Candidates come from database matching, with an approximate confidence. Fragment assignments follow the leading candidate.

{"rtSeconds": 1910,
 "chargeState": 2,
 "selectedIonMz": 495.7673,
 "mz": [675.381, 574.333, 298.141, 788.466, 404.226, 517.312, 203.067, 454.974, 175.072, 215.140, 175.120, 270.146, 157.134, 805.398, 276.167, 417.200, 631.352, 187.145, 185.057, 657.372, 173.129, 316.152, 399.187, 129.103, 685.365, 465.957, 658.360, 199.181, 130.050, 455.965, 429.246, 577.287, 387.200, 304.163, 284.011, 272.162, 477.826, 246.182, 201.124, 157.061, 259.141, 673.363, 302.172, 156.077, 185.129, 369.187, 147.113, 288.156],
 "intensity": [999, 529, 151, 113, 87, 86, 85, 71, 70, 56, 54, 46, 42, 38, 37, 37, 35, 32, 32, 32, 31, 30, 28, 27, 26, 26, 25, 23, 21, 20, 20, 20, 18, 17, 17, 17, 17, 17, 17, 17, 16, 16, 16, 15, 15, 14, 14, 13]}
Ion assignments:
mz,ion
175.120,y1 +R
276.167,y2 +T
404.226,y3 +Q
517.312,y4 +L
574.333,y5 +G
675.381,y6 +T
788.466,y7 +I
203.067,b2 +DS
316.152,b3 +I
417.200,b4 +T
259.141,y2-NH3
387.200,y3-NH3
657.372,y6-H2O
658.360,y6-NH3
429.246,y8-H2O++
185.057,b2-H2O
298.141,b3-H2O
399.187,b4-H2O
175.072,a2
288.156,a3
173.129,internal SI-CO
187.145,internal IT-CO
201.124,internal SI
215.140,internal IT
272.162,internal ITG
302.172,internal SIT
Top hit: DSITGLQTR (prob. 99%)
PTMs: none | Theoretical neutral mass: 989.5142 Da | Error: +5.9 ppm | Share of listed intensity explained: 83% | Bond coverage: 7 of 8 | Precursor neutral mass: 989.520 Da | Residues the ladder does not order: D1-S2

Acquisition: Taxon: Homo sapiens. Digestion enzyme: trypsin. Ions fragmented via HCD.